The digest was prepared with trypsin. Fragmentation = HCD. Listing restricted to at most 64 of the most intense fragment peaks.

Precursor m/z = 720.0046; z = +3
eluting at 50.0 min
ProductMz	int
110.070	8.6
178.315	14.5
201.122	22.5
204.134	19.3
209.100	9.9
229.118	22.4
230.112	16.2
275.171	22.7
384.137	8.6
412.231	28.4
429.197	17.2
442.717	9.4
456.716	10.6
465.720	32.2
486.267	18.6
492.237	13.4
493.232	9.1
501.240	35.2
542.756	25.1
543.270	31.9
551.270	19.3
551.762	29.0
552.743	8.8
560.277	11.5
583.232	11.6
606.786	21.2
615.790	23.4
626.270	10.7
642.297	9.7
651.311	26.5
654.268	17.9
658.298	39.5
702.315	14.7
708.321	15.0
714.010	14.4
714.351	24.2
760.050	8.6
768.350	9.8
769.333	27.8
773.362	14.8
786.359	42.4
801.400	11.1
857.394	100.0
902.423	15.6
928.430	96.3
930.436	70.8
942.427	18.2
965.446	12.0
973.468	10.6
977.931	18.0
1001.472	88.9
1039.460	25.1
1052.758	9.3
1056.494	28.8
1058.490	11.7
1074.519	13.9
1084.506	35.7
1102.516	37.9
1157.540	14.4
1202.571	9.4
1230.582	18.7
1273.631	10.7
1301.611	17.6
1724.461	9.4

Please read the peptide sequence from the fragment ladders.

The precursor at m/z 720.0046, charge 3+, has a neutral mass of 2156.992 Da.

With water plus a proton (19.018) as the starting point, the y ladder from the C-terminus reads:
y2 204.134: +185.116 = a gap consistent with G + K
y3 275.171: +71.037 = A
y4 412.231: +137.060 = H
y5 543.270: +131.039 = M
y6 658.298: +115.028 = D
y7 786.359: +128.061 = Q
y8 857.394: +71.035 = A
y9 928.430: +71.036 = A
y10 1056.494: +128.064 = Q
y11 1157.540: +101.046 = T
MH+ exceeds the last y ion by 1000.46, corresponding to a gap (residues unknown)

b series (read from the N-terminus; start 1.007, a proton):
b2 229.118: +228.111 = a gap consistent with D + L/I, or E + V, or M + P
b4 486.267: +257.149 = a gap consistent with E + K, or R + T
b6 714.351: +228.084 = a gap consistent with M + P, or N + N
b7 801.400: +87.049 = S
b8 930.436: +129.036 = E
b9 1001.472: +71.036 = A
b10 1102.516: +101.044 = T
b11 1230.582: +128.066 = Q
b12 1301.611: +71.029 = A

These singly charged ions give only part of the sequence: <gap 228.111><gap 257.149><gap 228.084>SEATQAAQDMHA<gap 185.116>.

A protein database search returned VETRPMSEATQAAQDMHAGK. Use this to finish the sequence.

VE weighs 228.111, for the gap of 228.111.
TR weighs 257.149, for the gap of 257.149.
PM weighs 228.093, for the gap of 228.084.
GK weighs 185.116, for the gap of 185.116.
Its calculated mass is 2156.994 Da, and the precursor gives 2156.992.

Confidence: secure
Fragment assignments: y2 (204.13); y3 (275.17); y4 (412.23); y5 (543.27); y6 (658.30); y7 (786.36); y8 (857.39); y8^2 (429.20); y9 (928.43); y10 (1056.49); y11 (1157.54); y18^2 (965.45); b2 (229.12); b4 (486.27); b6 (714.35); b7 (801.40); b8 (930.44); b8^2 (465.72); b9 (1001.47); b9^2 (501.24); b10 (1102.52); b10^2 (551.76); b11 (1230.58); b11^2 (615.79); b12 (1301.61); b12^2 (651.31); b17^2 (942.43); b18^2 (977.93); y7-18 (768.35); y7-17 (769.33); y10-17 (1039.46); b8-18^2 (456.72); b9-18^2 (492.24); b10-18 (1084.51); b10-18^2 (542.76); b11-18^2 (606.79); b12-18^2 (642.30); a2 (201.12); a10 (1074.52); p-18^3 (714.01); internal-TQ (230.11); internal-DMH (384.14); immonium H (110.07)